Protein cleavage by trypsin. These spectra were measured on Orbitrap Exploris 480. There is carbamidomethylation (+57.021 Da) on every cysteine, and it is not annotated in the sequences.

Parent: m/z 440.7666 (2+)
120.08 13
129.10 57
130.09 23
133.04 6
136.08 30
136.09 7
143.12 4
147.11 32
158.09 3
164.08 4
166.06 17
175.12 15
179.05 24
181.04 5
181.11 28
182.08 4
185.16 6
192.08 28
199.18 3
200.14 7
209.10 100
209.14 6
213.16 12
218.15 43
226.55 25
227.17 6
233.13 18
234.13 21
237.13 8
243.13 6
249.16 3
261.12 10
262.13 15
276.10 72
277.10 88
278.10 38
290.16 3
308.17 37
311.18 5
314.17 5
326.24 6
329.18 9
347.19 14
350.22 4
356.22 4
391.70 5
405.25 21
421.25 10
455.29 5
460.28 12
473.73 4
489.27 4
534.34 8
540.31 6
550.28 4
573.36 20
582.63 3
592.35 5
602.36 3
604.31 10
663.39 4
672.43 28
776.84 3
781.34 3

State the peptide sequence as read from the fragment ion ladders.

The 2+ precursor ion, m/z 440.7666, has neutral mass 879.519 Da.

With water plus a proton (19.018) as the starting point, the y ladder from the C-terminus reads:
y1 147.11: +128.09 = K
y2 218.15: +71.04 = A
y3 347.19: +129.04 = E
y4 460.28: +113.09 = L/I
y5 573.36: +113.08 = L/I
y6 672.43: +99.07 = V
Last y ion to MH+: 208.10 = a gap (could be A + H, in either order)

b-ion ladder, read starting at the N-terminus, from a single proton (1.007):
b2 209.10: +208.09 = a gap (could be A + H, in either order)
b3 308.17: +99.07 = V
b4 421.25: +113.08 = L/I
b5 534.34: +113.09 = L/I
Gap between the last b ion and the whole peptide (MH+, less water): 328.18 = an unread stretch

Reading, N- to C-terminus: <gap 208.09>VLLEAK (unresolved stretches are given as masses). L = Leu or Ile.

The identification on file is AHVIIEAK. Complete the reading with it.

The gap of 208.09 is AH, calculated 208.096.
The whole peptide comes to 879.518 Da, against 879.519 measured.

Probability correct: 0.99
Identified fragments: 147.11 = y1+, 218.15 = y2+, 347.19 = y3+, 460.28 = y4+, 573.36 = y5+, 672.43 = y6+, 405.25 = y7++, 209.10 = b2+, 308.17 = b3+, 421.25 = b4+, 534.34 = b5+, 129.10 = y1-H2O+, 130.09 = y1-NH3+, 200.14 = y2-H2O+, 329.18 = y3-H2O+, 290.16 = b3-H2O+, 181.11 = a2+, 314.17 = internal IEA, 326.24 = internal VII, 350.22 = internal HVI, 356.22 = internal IIE, 455.29 = internal VIIE